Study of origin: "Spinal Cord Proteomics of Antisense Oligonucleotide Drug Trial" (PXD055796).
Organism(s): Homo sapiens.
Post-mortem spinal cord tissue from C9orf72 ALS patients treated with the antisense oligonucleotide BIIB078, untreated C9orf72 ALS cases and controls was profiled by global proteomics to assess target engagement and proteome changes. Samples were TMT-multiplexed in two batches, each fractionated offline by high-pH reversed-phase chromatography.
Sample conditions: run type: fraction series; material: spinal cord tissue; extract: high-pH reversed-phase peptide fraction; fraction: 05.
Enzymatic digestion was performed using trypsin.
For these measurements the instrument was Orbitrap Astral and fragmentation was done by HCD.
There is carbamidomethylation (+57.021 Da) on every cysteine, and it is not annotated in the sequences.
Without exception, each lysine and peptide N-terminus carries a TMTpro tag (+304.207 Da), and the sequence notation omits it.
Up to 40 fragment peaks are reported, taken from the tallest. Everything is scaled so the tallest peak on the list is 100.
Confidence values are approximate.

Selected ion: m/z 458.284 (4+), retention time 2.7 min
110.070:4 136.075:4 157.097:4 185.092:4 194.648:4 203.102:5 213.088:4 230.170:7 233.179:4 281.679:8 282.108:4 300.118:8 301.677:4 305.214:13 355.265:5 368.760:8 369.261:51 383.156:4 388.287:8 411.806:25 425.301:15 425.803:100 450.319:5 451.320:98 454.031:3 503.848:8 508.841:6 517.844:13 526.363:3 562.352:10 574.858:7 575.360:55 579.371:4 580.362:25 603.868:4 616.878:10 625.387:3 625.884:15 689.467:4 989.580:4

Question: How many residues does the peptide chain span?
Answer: 8 amino acid residues.

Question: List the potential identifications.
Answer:
  KLPSDTEK 0.99

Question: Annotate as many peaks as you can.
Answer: 157.10 is internal-PS-CO; 185.09 is internal-PS; 281.68 is y2-H2O(2+); 282.11 is internal-PSD-H2O; 300.12 is internal-PSD; 305.21 is whole tag; 369.26 is b1(2+); 425.80 is b2(2+); 451.32 is y1; 454.03 is parent-NH3(4+); 508.84 is b4-H2O(2+); 517.84 is b4(2+); 562.35 is y2-H2O; 575.36 is b5(2+); 580.36 is y2; 616.88 is b6-H2O(2+); 625.88 is b6(2+)